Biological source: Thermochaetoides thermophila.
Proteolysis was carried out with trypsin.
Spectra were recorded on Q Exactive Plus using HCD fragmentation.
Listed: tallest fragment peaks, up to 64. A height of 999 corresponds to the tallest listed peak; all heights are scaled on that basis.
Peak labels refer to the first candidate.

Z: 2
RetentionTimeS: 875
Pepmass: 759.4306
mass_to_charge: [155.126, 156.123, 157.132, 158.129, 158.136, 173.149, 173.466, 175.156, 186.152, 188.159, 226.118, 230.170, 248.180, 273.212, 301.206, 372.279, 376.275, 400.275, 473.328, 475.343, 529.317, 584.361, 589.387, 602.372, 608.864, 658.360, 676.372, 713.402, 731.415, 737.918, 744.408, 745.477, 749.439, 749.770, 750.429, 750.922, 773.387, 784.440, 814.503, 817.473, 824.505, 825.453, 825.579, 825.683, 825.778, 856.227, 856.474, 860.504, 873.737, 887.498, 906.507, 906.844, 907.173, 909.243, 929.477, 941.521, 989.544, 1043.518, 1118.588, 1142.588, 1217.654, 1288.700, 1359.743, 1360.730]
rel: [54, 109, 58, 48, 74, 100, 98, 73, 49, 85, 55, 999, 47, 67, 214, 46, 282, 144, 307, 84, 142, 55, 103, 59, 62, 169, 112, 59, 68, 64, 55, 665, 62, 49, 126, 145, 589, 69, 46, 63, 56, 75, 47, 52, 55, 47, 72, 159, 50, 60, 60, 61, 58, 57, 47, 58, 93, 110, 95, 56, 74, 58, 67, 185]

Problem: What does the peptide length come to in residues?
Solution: The peptide has 10 residues.

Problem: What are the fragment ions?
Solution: {"376.28": "y1 +K[+229.1629]", "475.34": "y2 +V", "589.39": "y3 +N", "745.48": "y5 +GV", "860.50": "y6 +D", "989.54": "y7 +E", "1118.59": "y8 +E", "1217.65": "y9 +V", "301.21": "b1 +[+229.1629]-A", "400.28": "b2 +V", "529.32": "b3 +E", "658.36": "b4 +E", "773.39": "b5 +D", "929.48": "b7 +GV", "1043.52": "b8 +N", "1142.59": "b9 +V", "273.21": "a1", "372.28": "a2", "750.43": "precursor-H2O²⁺", "750.92": "precursor-NH3²⁺", "230.17": "whole tag"}

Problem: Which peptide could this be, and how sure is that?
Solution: [+229.1629]-AVEEDGVNVK[+229.1629] (prob. 0.99)

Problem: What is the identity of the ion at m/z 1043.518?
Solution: Assignment for m/z 1043.518: b8, i.e. the first 8 residues (AVEEDGVN), charge 1+.

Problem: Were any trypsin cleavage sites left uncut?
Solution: Missed cleavages: none.

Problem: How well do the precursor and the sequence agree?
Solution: The deviation from the calculated m/z of 759.4324 is -2.4 ppm.

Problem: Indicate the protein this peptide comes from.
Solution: beta-glucosidase (CTHT_0070390, G0SHK8, Chaetomium thermophilum), residues 413 to 422.